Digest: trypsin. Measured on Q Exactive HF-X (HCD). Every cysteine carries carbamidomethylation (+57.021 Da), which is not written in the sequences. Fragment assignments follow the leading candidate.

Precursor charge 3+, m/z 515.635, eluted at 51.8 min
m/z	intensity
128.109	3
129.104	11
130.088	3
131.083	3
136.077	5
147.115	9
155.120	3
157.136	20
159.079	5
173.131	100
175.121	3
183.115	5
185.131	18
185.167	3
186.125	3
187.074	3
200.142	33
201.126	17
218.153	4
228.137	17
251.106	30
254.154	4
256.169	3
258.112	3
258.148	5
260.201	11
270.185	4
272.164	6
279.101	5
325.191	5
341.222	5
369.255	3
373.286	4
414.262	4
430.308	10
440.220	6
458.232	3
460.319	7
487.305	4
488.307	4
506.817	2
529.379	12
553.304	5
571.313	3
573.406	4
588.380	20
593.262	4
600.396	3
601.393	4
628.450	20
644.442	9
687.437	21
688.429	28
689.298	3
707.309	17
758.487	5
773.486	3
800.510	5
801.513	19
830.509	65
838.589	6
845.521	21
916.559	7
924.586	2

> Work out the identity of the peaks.
129.104 = y1-18; 130.088 = y1-17; 136.077 = immonium Y; 147.115 = y1; 251.106 = a2; 256.169 = int VVG; 260.201 = y2; 270.185 = int VGI; 279.101 = b2; 325.191 = int NPL; 369.255 = int LVVG; 373.286 = y3; 430.308 = y4; 529.379 = y5; 593.262 = b5; 628.450 = y6; 689.298 = b6-18; 707.309 = b6; 838.589 = y8

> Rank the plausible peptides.
DYEGKNPLVVGILK
Confidence in the match: confident
Runners-up: n/a
Another precursor seems to contribute: SIGEAISILK (2+, m/z 515.82): 201.126 = b2; 258.148 = b3; 458.232 = b5; 460.319 = y4; 571.313 = b6; 573.406 = y5; 644.442 = y6; 773.486 = y7; 830.509 = y8